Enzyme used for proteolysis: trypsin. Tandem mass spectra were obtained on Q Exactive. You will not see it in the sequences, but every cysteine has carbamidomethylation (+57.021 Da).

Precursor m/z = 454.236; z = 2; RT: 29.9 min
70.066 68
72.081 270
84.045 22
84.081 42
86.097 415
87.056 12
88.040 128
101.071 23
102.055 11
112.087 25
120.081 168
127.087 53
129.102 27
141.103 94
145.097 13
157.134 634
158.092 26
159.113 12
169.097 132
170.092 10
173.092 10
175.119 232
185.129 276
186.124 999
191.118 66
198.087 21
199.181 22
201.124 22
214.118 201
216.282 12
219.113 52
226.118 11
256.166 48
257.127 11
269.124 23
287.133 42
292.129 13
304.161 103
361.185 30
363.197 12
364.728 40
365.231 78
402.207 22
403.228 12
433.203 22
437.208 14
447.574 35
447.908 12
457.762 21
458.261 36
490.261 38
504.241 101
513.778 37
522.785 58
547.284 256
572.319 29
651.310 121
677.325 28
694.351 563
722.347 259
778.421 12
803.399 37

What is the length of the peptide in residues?
The peptide has 8 residues.

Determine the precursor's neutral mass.
The calculation (m/z − 1.00728) × 2 returns 906.457 Da.

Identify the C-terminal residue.
R, arginine.

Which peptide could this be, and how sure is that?
NVFGSVER
Match confidence: secure

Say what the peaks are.
72.081 immonium V; 84.045 immonium E-H2O; 87.056 a1; 102.055 immonium E; 112.087 immonium R-NH3; 120.081 immonium F; 158.092 y1-NH3; 175.119 y1; 186.124 a2; 214.118 b2; 287.133 y2-NH3; 292.129 int FGS; 304.161 y2; 361.185 b3; 403.228 y3; 490.261 y4; 547.284 y5; 677.325 y6-NH3; 694.351 y6
Probably co-isolated: AIAFAEER, charge 2, m/z 453.74; its peaks: 185.129 b2; 256.166 b3; 433.203 y3; 504.241 y4; 651.310 y5; 722.347 y6